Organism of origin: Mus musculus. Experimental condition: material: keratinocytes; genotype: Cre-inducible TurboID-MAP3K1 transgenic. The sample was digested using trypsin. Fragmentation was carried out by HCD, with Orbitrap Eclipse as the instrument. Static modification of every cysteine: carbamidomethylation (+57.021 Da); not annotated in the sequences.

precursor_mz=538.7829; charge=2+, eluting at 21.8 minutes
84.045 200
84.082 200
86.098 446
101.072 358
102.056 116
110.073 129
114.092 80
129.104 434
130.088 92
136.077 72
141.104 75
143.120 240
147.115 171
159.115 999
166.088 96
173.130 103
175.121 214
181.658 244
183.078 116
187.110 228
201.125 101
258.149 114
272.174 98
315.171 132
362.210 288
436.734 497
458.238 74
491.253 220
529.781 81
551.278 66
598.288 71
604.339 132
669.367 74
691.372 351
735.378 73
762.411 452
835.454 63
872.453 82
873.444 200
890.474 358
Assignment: SVQASLESQK
Conf.: near certain
Modifications: none
Elemental formula: C44H77N13O18
Matched intensity: 78%
Bonds covered: 7 of 9
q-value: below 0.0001
Neutral mass: 1075.551 Da
Peaks accounted for:
84.045 200 imm. E-18
84.082 200 imm. K-17
86.098 446 imm. L/I
101.072 358 imm. Q
102.056 116 imm. E
110.073 129 n/a
114.092 80 n/a
129.104 434 y1-18
130.088 92 y1-17
136.077 72 n/a
141.104 75 n/a
143.120 240 n/a
147.115 171 y1
159.115 999 a2
166.088 96 n/a
173.130 103 internal SL-28
175.121 214 n/a
181.658 244 n/a
183.078 116 n/a
187.110 228 b2
201.125 101 internal SL
258.149 114 y2-17
272.174 98 n/a
315.171 132 b3
362.210 288 y3
436.734 497 y8-18^2
458.238 74 n/a
491.253 220 y4
529.781 81 precursor-18^2
551.278 66 n/a
598.288 71 n/a
604.339 132 y5
669.367 74 n/a
691.372 351 y6
735.378 73 n/a
762.411 452 y7
835.454 63 n/a
872.453 82 y8-18
873.444 200 y8-17
890.474 358 y8